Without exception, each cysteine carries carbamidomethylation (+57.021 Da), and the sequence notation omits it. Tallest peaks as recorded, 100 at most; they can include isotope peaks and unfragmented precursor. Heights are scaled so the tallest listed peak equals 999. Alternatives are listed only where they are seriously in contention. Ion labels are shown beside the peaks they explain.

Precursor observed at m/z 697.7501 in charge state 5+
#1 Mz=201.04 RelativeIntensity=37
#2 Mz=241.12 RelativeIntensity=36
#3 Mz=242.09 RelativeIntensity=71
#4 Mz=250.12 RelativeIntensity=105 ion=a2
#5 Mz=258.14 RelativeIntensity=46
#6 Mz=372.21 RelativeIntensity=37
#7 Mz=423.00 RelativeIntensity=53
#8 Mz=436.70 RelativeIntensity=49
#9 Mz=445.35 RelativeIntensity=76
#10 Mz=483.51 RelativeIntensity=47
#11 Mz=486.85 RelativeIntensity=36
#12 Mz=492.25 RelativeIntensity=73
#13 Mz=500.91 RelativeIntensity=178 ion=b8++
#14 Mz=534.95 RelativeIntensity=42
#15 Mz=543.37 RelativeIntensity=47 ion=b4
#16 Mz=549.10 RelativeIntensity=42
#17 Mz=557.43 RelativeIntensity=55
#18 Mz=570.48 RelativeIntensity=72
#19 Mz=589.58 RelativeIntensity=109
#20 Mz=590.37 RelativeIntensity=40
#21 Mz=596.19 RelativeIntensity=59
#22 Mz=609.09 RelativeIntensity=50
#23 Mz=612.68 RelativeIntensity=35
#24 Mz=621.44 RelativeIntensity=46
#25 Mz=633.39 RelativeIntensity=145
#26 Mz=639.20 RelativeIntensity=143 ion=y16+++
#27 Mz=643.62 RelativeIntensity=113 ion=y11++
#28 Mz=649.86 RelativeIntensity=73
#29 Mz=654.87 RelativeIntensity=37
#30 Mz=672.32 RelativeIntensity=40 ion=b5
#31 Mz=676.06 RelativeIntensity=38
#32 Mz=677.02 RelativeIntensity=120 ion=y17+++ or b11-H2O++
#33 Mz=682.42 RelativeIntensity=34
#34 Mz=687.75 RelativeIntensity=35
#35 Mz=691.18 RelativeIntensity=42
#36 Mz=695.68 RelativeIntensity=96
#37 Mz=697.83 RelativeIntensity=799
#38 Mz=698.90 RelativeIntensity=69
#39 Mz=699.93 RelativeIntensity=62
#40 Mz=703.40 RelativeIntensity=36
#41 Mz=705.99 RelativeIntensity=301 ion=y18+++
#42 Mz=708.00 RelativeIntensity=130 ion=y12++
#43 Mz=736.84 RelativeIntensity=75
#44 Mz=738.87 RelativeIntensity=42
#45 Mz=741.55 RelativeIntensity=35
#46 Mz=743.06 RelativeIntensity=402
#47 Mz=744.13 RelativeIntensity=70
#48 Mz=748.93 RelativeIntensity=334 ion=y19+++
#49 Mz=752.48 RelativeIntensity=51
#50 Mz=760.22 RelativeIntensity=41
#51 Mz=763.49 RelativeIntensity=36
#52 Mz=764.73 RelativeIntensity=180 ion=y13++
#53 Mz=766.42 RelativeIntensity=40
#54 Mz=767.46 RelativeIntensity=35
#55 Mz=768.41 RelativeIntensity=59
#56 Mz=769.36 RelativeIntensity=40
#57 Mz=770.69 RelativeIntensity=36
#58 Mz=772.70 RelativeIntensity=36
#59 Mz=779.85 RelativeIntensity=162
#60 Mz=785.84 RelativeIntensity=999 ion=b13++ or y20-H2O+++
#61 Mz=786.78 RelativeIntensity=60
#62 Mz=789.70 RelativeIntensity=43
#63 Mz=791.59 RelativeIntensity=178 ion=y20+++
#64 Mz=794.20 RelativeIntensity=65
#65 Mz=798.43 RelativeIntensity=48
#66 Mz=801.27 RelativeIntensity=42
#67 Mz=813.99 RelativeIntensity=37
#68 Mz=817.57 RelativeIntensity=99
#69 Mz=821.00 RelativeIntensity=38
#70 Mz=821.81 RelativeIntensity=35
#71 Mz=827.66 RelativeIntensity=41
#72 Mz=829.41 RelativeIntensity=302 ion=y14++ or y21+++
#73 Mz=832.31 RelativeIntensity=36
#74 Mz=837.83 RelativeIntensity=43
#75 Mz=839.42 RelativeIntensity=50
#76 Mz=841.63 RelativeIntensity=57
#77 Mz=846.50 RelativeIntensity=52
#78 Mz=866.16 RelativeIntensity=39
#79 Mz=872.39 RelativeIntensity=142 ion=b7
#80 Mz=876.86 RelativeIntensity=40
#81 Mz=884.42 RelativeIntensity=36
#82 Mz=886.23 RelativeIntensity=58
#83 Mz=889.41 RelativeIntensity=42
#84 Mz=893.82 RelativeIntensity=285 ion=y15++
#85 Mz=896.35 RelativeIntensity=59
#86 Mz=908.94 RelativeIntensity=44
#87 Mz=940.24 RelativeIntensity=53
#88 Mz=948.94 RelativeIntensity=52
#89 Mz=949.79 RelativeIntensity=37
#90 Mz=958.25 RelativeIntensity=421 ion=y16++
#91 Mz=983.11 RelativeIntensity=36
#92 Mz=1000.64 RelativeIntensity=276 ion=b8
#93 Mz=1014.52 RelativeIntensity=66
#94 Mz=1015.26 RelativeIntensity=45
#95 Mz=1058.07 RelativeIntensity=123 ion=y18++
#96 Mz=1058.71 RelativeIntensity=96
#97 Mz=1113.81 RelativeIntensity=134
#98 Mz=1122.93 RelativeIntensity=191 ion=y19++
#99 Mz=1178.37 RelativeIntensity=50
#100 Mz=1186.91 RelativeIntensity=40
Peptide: NYQHEAEQLQESLEEEIEGKNEILRQLSK (99%)
Molecular formula: C148H238N42O55
Calculated monoisotopic mass: 3483.7118 Da
Mass error: +0.7 ppm
Bond coverage: 12 of 28
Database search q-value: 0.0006
From protein: Myosin-4 (unc-54, P02566)
Observed mass: 3483.714 Da

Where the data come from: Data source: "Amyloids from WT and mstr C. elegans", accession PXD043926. The sample originates from Caenorhabditis elegans. Sample conditions: strain: N2; genotype: wild type; material: whole worms; time: young adult; extract: amyloid enrichment (water-recovered, NaCl-precipitated insoluble fraction). enzyme=trypsin. Recorded with HCD fragmentation (instrument: Orbitrap Fusion Lumos). Low-resolution MS/MS; allow 0.5 m/z on fragment masses.